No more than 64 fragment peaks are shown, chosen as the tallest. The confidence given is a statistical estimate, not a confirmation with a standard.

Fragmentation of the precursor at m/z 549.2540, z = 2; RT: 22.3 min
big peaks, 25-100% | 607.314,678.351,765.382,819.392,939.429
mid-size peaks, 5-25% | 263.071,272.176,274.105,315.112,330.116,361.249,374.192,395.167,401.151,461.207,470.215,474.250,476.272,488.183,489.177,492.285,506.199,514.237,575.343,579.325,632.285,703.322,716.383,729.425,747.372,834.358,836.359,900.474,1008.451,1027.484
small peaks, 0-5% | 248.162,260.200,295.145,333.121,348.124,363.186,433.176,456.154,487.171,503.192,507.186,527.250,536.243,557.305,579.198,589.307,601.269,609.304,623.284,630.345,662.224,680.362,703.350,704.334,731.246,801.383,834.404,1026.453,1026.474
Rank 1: ASC(+71.04)SADMTIK
Estimated confidence: secure
PTMs: propionamide on C3 | Calculated mass: 1096.4893 Da | Share of listed intensity explained: 49% | Bond coverage: 8 of 9 | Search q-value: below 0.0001 | Source protein: Platelet-activating factor acetylhydrolase IB subunit beta (PAFAH1B1, P43034) | Organism: Homo sapiens | Measured neutral mass: 1096.493 Da | Stretches of unproven order: I9-K10
Identified fragments:
260.20 y2
274.11 SAD internal
315.11 b3-H2O
333.12 b3
348.12 DMT internal
361.25 y3
374.19 y7-H2O++
461.21 y8-H2O++
470.22 y8++
492.29 y4
589.31 y5-H2O
607.31 y5
678.35 y6
747.37 y7-H2O
765.38 y7
939.43 y8
1008.45 y9-H2O
1026.45 y9

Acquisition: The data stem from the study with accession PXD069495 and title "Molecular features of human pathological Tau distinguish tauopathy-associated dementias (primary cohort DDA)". The specimen is from Homo sapiens. Conditions of this sample: material: cerebral cortex; clinical group: Alzheimer disease; extract: sarkosyl-insoluble fraction. The peptides come from proteins digested with trypsin. Run on timsTOF Pro.